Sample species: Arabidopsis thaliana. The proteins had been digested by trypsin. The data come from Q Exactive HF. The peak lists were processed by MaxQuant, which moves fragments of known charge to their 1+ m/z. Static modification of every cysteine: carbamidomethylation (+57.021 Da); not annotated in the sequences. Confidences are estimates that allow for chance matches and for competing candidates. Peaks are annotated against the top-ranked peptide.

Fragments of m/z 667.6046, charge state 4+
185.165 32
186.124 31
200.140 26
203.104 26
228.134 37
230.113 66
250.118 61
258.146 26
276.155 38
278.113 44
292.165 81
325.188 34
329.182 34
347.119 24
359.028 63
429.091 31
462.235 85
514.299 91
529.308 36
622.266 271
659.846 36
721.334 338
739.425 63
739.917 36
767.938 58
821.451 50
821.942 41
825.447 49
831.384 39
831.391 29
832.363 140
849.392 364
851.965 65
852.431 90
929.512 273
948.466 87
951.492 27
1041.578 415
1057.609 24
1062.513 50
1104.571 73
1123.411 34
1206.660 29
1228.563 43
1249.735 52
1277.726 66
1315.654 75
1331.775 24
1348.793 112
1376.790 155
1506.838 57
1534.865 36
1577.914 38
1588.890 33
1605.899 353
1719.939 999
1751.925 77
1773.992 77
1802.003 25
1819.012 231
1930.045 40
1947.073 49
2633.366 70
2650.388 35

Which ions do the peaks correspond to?
186.124	internal GK
200.140	b(2)
228.134	internal NI
230.113	internal TGA
258.146	y(2)-H2O
276.155	y(2)
325.188	internal PNI
329.182	b(3)
347.119	internal CW
462.235	y(3)
514.299	b(5)
622.266	y(4)
721.334	y(5)
739.425	b(14)^2
767.938	b(15)^2
825.447	b(8)
831.384	y(6)-H2O
832.363	y(6)-NH3
849.392	y(6)
851.965	b(17)-NH3^2
948.466	y(7)
1062.513	y(8)
1249.735	a(12)
1277.726	b(12)
1348.793	a(13)
1376.790	b(13)
1534.865	b(15)
1605.899	b(16)
1719.939	b(17)
1819.012	b(18)
1930.045	b(19)-NH3
1947.073	b(19)

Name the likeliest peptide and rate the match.
KAEGKPVDKPNIVTGANVQVCWEK [high]